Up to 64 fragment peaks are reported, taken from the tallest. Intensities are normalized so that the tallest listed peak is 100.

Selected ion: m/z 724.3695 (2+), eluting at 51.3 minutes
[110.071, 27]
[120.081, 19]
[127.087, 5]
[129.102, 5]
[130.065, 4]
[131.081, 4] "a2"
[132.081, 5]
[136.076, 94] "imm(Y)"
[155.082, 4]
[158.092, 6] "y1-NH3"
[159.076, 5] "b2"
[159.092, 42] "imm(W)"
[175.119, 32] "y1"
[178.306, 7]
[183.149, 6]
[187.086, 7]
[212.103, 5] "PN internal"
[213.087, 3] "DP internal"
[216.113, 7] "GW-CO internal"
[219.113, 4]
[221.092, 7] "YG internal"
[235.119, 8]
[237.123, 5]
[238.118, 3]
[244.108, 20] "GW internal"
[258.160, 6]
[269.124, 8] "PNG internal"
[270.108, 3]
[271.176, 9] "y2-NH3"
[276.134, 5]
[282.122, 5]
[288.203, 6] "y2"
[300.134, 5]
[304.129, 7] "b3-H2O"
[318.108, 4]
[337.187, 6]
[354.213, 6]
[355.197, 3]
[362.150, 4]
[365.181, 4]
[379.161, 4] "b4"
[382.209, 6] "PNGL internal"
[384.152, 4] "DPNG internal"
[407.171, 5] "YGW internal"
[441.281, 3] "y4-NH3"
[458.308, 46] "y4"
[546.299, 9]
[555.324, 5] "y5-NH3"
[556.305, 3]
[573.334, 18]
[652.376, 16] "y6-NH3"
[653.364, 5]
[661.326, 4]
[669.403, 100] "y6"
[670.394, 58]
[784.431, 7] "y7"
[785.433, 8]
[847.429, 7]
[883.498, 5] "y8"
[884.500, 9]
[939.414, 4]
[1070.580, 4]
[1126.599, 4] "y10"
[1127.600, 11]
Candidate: GTYGWVDPNGLLR - 0.99
Mass error: -0.8 ppm; Cleavages seen: 9 of 12; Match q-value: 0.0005; From protein: Uncharacterized protein (O3P69_006335, A0AAW0U1Y2); Protein positions: 64-76

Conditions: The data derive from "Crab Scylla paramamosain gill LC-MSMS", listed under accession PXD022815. The sample material stems from Scylla paramamosain. enzyme=trypsin. Spectra from Orbitrap Fusion Lumos, fragmentation method HCD.